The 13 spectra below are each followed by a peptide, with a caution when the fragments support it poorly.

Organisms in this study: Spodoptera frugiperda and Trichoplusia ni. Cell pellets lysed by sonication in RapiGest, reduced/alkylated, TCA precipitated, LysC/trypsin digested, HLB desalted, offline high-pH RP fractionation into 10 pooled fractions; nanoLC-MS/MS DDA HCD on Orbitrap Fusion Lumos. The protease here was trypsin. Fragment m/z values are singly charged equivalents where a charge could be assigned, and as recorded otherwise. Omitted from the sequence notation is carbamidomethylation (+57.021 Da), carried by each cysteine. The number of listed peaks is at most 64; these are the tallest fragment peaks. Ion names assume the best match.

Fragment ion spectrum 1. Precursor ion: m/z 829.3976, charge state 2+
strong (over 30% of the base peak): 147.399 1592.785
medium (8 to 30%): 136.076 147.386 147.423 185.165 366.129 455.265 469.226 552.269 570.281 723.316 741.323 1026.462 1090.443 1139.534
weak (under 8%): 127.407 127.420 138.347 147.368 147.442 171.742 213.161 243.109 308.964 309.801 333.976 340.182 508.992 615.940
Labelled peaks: nothing assigned
Peptide matches: unknown

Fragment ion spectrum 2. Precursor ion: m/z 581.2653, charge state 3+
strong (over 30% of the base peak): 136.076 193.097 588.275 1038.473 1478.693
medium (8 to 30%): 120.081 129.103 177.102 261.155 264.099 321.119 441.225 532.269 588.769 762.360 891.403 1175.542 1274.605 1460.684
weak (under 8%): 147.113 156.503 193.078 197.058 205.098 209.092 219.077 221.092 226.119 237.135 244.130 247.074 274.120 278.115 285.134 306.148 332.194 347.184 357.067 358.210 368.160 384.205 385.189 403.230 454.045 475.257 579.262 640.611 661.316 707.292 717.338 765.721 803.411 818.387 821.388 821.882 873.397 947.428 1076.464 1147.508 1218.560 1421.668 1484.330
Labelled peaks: nothing assigned
Peptide matches: no peptide assigned

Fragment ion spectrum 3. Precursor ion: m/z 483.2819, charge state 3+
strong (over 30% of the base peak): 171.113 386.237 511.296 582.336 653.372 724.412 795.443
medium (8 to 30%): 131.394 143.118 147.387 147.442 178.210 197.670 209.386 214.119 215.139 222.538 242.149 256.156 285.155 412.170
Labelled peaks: nothing assigned
Peptide matches: not identified

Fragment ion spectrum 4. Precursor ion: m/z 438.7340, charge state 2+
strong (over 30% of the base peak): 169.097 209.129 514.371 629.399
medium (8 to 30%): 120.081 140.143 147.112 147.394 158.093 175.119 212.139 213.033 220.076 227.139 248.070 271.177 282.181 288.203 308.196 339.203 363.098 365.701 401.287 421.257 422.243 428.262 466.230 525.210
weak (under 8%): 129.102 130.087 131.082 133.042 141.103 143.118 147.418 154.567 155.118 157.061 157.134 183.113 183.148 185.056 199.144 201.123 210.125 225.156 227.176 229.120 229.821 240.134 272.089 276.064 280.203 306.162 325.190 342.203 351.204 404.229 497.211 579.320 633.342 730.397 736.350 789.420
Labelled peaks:
y1 175.12
y2 288.20
y3 401.29
y4 514.37
y5 629.40
b2 248.07
b3 363.10
y1-NH3 158.09
y2-NH3 271.18
a2 220.08
DLL internal 342.20
Imm-C(cam) 133.04
Peptide matches:
- SCDLLIR (high, 90%)
- SCDLLLR (very low, 5%)
These differ only by I and L, which have the same mass.
Modified residues: only the fixed ones; Chemical formula: C36H65N11O12S; Theoretical neutral mass: 875.4535 Da; Share of listed intensity explained: 39%; Bond coverage: 5 of 6

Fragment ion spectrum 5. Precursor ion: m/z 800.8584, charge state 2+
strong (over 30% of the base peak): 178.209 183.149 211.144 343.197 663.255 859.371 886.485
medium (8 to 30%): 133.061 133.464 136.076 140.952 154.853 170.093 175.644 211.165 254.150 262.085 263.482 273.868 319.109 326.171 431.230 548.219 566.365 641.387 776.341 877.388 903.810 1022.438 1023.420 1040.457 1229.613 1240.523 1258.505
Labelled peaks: nothing assigned
Peptide matches: none found

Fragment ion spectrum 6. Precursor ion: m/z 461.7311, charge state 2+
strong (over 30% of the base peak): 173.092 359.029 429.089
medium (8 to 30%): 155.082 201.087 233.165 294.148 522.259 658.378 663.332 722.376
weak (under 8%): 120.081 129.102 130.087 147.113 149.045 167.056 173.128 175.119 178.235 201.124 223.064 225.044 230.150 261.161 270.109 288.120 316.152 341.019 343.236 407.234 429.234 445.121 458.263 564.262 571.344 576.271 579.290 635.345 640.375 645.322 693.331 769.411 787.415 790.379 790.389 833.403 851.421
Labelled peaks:
y1 147.11
y2 294.15
y3 407.23
y4 522.26
y5 635.35
y6 722.38
y7 851.42
b2 201.09
b3 288.12
y1-H2O 129.10
y1-NH3 130.09
y2-CH4SO 230.15
y3-CH4SO 343.24
y4-CH4SO 458.26
y5-CH4SO 571.34
y6-CH4SO 658.38
y7-CH4SO 787.42
y7-H2O 833.40
b3-H2O 270.11
a2 173.09
SID internal 316.15
SIDL internal 429.23
Peptide matches:
- AESIDLM(ox)K (very high, 99%)
Modified residues: oxidation on M7; Chemical formula: C38H67N9O15S; Theoretical neutral mass: 921.4477 Da; Share of listed intensity explained: 46%; Bond coverage: 7 of 7; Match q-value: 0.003

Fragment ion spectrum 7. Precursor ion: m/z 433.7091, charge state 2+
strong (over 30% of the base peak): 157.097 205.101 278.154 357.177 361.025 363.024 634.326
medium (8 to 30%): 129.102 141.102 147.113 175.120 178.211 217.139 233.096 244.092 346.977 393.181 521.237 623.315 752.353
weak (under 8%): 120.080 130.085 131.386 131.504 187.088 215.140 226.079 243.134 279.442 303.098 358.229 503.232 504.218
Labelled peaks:
y1 147.11
y2 278.15
y3 393.18
y4 521.24
y5 634.33
b2 233.10
y1-H2O 129.10
y1-NH3 130.09
y4-H2O 503.23
y4-NH3 504.22
a2 205.10
QD internal 244.09
LQD internal 357.18
Peptide matches:
- TMLQDMK (high, 90%)
Modified residues: none; Chemical formula: C35H63N9O12S2; Theoretical neutral mass: 865.4038 Da; Share of listed intensity explained: 52%; Bond coverage: 5 of 6; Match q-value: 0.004

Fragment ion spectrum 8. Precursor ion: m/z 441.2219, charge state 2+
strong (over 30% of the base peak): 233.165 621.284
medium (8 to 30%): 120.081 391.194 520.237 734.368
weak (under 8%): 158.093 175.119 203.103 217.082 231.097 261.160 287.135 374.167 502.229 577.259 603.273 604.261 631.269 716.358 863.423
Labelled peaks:
y1 175.12
y3 391.19
y4 520.24
y5 621.28
y6 734.37
b2 261.16
y1-NH3 158.09
y2-NH3 287.14
y3-NH3 374.17
y4-H2O 502.23
y5-H2O 603.27
y5-NH3 604.26
y6-H2O 716.36
a2 233.17
TE-CO internal 203.10
ES internal 217.08
TE internal 231.10
Imm-F 120.08
Peptide matches:
- FITESER (high, 95%)
Modified residues: none; Chemical formula: C38H60N10O14; Theoretical neutral mass: 880.4290 Da; Share of listed intensity explained: 96%; Bond coverage: 5 of 6; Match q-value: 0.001

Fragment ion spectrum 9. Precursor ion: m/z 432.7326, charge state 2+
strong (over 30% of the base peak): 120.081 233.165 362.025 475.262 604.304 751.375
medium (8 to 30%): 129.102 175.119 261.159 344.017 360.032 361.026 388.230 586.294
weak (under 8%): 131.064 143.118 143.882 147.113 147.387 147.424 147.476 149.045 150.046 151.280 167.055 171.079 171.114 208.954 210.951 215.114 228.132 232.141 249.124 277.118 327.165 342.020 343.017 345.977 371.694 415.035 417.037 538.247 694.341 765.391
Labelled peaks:
y1 175.12
y2 232.14
y4 388.23
y5 475.26
y6 604.30
y7 751.38
b2 261.16
y2-NH3 215.11
y6-H2O 586.29
a2 233.17
FE-CO internal 249.12
FE internal 277.12
Imm-F 120.08
Peptide matches:
- LFESGVGR (high, 95%)
Modified residues: none; Chemical formula: C38H61N11O12; Theoretical neutral mass: 863.4501 Da; Share of listed intensity explained: 62%; Bond coverage: 6 of 7; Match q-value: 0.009

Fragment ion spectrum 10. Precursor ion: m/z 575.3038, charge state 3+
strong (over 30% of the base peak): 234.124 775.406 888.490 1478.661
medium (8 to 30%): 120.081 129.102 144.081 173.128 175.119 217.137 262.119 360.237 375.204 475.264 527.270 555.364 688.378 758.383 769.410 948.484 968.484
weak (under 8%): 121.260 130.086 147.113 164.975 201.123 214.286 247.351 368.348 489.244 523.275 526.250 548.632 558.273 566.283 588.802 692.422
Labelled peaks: nothing assigned
Peptide matches: unidentified

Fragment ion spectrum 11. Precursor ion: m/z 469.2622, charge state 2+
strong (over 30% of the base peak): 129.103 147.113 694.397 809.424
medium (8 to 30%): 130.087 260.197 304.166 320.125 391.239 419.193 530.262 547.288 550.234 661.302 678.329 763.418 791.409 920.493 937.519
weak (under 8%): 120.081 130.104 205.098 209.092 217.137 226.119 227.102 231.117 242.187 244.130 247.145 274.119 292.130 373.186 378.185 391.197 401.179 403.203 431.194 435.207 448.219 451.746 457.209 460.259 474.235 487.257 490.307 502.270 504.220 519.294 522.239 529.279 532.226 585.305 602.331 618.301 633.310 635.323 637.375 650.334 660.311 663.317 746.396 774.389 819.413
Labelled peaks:
y1 147.11
y2 260.20
y3 391.24
y7 809.42
b2 242.19
b5 547.29
b6 678.33
b7 791.41
y1-H2O 129.10
y1-NH3 130.09
b5-H2O 529.28
b5-NH3 530.26
b6-H2O 660.31
b6-NH3 661.30
b7-NH3 774.39
a5 519.29
a6 650.33
a7 763.42
precursor-H2O 2+ 460.26
precursor 937.52
LGM(ox)T internal 419.19
y1-H2O isotope 130.10
Peptide matches:
- KLGM(ox)TMLK (low, 50%)

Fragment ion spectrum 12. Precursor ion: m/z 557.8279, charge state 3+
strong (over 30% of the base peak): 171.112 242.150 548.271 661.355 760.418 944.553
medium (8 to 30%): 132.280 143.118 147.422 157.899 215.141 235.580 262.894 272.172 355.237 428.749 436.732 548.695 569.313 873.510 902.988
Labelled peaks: nothing assigned
Peptide matches: no confident match

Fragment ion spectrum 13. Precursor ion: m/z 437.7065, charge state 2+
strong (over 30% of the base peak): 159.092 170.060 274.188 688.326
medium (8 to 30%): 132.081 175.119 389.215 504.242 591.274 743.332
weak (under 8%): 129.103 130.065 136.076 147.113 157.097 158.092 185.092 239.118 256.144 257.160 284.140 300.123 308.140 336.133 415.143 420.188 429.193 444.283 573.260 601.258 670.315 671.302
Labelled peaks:
y1 175.12
y2 274.19
y3 389.22
y4 504.24
y5 591.27
y6 688.33
b2 284.14
y1-NH3 158.09
y2-NH3 257.16
y5-H2O 573.26
y6-H2O 670.32
y6-NH3 671.30
a2 256.14
precursor-NH3 2+ 429.19
PS-CO internal 157.10
PS internal 185.09
PSDD internal 415.14
Imm-W 159.09
Peptide matches:
- WPSDDVR (very high, 99%)
Modified residues: none; Chemical formula: C38H55N11O13; Theoretical neutral mass: 873.3981 Da; Share of listed intensity explained: 72%; Bond coverage: 6 of 6; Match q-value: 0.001